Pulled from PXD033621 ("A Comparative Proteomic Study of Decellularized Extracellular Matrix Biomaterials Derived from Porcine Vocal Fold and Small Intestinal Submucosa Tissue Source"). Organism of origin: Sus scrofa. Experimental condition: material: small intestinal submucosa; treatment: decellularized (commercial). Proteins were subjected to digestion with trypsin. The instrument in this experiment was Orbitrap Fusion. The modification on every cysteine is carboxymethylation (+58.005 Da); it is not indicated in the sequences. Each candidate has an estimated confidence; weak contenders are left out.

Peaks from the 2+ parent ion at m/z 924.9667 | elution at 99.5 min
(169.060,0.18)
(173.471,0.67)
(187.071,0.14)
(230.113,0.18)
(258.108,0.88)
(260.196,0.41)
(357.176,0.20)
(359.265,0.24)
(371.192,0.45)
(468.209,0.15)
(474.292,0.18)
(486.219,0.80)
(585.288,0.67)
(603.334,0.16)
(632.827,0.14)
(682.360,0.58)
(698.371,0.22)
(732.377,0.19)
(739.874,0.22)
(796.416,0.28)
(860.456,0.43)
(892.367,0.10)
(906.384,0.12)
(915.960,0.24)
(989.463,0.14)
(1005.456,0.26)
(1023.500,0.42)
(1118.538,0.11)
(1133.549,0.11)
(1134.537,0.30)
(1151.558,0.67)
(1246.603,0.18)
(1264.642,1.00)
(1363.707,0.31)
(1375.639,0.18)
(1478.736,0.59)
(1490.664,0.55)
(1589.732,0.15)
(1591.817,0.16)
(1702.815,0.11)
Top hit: no reliable match